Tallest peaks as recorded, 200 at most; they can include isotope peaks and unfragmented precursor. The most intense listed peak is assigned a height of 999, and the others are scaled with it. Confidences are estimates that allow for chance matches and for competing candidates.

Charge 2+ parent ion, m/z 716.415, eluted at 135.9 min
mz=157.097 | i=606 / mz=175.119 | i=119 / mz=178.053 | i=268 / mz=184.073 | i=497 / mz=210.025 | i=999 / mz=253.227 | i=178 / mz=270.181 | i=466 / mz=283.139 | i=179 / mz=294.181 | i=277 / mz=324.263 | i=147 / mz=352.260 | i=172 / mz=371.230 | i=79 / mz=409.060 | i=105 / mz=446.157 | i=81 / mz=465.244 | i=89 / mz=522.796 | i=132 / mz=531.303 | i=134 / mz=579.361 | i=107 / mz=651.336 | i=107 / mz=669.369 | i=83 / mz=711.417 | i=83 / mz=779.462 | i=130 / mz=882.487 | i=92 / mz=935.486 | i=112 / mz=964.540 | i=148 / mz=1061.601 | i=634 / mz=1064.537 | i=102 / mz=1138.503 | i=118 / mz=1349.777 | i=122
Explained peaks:
y2 294.181
y7 779.462
y9 964.540
y10 1061.601
y10++ 531.303
b1 157.097
b2 270.181
b3 371.230
y10-NH3++ 522.796
int. PGQ 283.139
Proposed peptide: (carb)-ILTPGQSLSVVFK (0.90)
Formula: C66H110N16O19
Intensity explained: 44%
Protein: Complement C4 (LOC106573398, A0ABM3EVL7)
Protein positions: 465-477
Neutral mass: 1430.815 Da
Order taken from the database: G5-Q6, S7-V11, F12-K13

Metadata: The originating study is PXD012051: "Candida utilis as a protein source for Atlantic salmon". Sample organism: Salmo salar. Experimental condition: material: blood plasma. The digestion used trypsin. Spectra were acquired on Q Exactive.